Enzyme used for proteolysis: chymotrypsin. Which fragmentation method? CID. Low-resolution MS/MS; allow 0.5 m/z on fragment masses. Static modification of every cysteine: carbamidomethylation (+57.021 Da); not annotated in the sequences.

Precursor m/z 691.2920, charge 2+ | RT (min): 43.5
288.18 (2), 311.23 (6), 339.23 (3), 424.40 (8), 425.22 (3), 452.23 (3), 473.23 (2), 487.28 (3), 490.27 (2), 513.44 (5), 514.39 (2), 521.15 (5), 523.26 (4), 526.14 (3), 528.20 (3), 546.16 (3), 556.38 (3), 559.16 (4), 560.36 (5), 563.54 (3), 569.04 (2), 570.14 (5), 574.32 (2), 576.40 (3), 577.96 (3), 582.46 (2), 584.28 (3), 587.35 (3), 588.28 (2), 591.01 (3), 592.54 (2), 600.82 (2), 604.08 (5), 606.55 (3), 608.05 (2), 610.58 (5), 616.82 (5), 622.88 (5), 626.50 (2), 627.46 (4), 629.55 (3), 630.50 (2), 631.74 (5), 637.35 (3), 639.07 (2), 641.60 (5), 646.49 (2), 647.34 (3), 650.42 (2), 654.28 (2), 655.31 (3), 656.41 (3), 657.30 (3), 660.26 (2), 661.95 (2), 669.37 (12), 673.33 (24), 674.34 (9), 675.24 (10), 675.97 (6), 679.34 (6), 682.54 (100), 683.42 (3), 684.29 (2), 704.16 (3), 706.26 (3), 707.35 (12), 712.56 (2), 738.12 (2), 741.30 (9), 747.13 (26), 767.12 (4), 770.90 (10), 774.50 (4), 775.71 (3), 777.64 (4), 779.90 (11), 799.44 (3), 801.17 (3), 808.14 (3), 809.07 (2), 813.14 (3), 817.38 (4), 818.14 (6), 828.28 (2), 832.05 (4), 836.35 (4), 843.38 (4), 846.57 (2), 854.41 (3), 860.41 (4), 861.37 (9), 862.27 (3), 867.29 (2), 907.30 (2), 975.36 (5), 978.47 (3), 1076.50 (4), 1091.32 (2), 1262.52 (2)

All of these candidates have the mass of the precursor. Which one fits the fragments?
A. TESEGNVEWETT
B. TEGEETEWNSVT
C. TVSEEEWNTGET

Choice C (TVSEEEWNTGET). Matched b and y ion counts: 2 for A, 7 for B and 10 for C.

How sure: 0.99
Peak assignments:
521.15,y5
528.20,b5-18
546.16,b5
657.30,b6-18
675.24,b6
682.54,prec-18(2+)
707.35,y6
836.35,y7
843.38,b7-18
861.37,b7
862.27,b7 M+1
975.36,b8